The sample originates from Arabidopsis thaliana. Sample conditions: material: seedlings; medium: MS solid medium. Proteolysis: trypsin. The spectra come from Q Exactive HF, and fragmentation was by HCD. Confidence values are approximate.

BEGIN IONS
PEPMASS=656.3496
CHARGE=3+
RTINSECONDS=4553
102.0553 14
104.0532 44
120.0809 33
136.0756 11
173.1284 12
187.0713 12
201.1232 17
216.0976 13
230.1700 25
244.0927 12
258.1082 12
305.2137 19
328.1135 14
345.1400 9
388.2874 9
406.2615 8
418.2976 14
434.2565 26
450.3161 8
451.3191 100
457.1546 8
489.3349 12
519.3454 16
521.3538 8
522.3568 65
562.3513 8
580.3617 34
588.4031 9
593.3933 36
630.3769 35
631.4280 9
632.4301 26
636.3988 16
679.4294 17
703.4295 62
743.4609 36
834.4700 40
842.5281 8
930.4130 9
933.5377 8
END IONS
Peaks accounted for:
imm. E 102.06
imm. M 104.05
b2+ 216.10
tag ion 305.21
b3-NH3+ 328.11
b3+ 345.14
y1+ 451.32
y2+ 522.36
y3+ 593.39
b8+ 930.41
Peptide: TNEQTVQEMLSLAAK[TMTpro]
Posterior probability: 0.85
Competing matches: anything else (0.15)
Modifications: a TMTpro tag on K15
Chemical formula: C77[13C]7H144N20[15N]2O29S
Theoretical neutral mass: 1966.0366 Da
Explained intensity: 37%
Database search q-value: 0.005
Stretches of unproven order: T1-N2, Q4-E8, M9-L12